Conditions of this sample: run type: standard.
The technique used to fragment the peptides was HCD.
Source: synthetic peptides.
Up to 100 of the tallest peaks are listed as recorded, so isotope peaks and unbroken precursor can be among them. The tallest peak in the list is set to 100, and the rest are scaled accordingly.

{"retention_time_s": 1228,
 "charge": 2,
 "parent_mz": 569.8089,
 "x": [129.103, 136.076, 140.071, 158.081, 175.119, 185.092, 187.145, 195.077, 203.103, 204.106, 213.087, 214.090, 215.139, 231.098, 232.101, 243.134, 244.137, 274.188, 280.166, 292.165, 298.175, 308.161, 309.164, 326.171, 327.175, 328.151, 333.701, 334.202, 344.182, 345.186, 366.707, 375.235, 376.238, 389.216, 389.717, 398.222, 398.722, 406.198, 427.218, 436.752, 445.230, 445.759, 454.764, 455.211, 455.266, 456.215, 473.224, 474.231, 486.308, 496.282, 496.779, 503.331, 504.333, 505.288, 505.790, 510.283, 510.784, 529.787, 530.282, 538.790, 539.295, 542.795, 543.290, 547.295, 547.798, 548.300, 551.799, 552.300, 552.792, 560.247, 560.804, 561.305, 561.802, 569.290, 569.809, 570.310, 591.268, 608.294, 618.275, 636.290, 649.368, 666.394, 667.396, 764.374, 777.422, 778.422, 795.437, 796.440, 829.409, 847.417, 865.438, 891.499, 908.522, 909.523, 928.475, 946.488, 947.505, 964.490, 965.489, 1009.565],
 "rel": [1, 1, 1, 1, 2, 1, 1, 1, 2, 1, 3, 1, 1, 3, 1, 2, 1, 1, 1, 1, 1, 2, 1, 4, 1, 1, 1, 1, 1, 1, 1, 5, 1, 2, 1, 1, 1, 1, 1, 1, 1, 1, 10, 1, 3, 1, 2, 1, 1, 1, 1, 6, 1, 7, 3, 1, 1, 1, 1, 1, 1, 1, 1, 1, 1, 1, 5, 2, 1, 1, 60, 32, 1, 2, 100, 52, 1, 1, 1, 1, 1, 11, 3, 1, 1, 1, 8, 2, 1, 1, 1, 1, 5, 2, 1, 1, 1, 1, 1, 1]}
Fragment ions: 136.076 [imm(Y)], 175.119 [y1], 187.145 [int TL-CO], 203.103 [a2], 204.106 [a2 iso1], 213.087 [b2-H2O], 214.090 [b2-H2O iso1], 215.139 [int TL], 231.098 [b2], 232.101 [b2 iso1], 243.134 [int LE], 244.137 [int LE iso1], 274.188 [y2], 292.165 [int YK], 326.171 [b3-H2O], 327.175 [b3-H2O iso1], 333.701 [y5^2], 334.202 [y5^2 iso1], 344.182 [b3], 345.186 [b3 iso1], 375.235 [y3], 376.238 [y3 iso1], 389.216 [y6-H2O^2], 389.717 [y6-H2O^2 iso1], 398.222 [y6^2], 398.722 [y6^2 iso1], 406.198 [int LEY], 445.230 [a4], 445.759 [y7-H2O^2], 454.764 [y7^2], 455.211 [b4-H2O], 455.266 [y7^2 iso1], 456.215 [b4-H2O iso1], 473.224 [b4], 474.231 [b4 iso1], 486.308 [y4-NH3], 496.282 [y8-H2O^2], 496.779 [y8-H2O^2 iso1], 503.331 [y4], 504.333 [y4 iso1], 505.288 [y8^2], 505.790 [y8^2 iso1], 560.804 [p-H2O^2], 561.305 [p-H2O^2 iso1], 561.802 [p-H2O^2 iso2], 569.809 [p^2], 570.310 [p^2 iso1], 608.294 [a5], 618.275 [b5-H2O], 636.290 [b5], 649.368 [y5-NH3], 666.394 [y5], 667.396 [y5 iso1], 777.422 [y6-H2O], 778.422 [y6-H2O iso1], 795.437 [y6], 796.440 [y6 iso1], 847.417 [b7-H2O], 865.438 [b7], 891.499 [y7-NH3], 908.522 [y7], 909.523 [y7 iso1], 946.488 [b8-H2O], 1009.565 [y8]
Best match: ETLEYKTVR (prob. 0.99)
Modifications: none; Theoretical neutral mass: 1137.6030 Da; Cleavages seen: 8 of 8; Order not shown by the fragments: none